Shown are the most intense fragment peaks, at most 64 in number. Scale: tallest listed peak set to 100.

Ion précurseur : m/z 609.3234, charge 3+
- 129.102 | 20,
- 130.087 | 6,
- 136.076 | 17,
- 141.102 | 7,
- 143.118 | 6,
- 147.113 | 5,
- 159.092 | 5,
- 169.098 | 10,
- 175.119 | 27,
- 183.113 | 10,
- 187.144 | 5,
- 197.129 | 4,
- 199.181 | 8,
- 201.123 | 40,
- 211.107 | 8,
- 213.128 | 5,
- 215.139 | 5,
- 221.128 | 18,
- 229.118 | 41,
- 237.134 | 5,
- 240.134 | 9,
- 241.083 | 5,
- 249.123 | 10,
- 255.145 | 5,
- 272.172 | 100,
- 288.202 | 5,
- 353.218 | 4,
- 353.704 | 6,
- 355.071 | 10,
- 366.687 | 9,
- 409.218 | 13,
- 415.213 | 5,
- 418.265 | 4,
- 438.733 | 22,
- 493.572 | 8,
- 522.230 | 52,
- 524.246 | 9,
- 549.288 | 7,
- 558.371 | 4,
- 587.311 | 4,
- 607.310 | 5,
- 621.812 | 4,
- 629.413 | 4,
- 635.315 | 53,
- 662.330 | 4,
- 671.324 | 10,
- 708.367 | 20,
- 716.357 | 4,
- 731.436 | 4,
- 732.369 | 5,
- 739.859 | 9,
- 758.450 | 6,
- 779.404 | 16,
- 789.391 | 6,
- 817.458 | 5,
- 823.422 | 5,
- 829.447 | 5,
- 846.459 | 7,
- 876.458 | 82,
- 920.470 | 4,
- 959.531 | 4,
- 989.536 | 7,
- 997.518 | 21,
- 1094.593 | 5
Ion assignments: 175.119: y1; 272.172: y2; 587.311: y5; 716.357: y6; 829.447: y7; 1094.593: y10; 522.230: b4; 635.315: b5; 732.369: b6; 366.687: b6^2; 415.213: b7^2; 997.518: b9; 255.145: y2-NH3; 136.076: Y immonium
Possible identities:
1. RSYDIPPPALELSDPR: high, 90%
Formula: C81H128N22O26
Matched intensity: 37%
Cleavages seen: 9 of 15
Protein match: Phosphoglycerate mutase (DPMN_164016, A0A9D4ESX3)
Taxon: Dreissena polymorpha
Observed mass: 1824.948 Da
Residues whose order the peaks leave open: R1-D4, P8-A9, L12-D14

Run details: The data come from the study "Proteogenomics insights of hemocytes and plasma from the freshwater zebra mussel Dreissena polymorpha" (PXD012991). The biological material was derived from Dreissena polymorpha. The proteins had been digested by trypsin. The mass spectrometer was Q Exactive.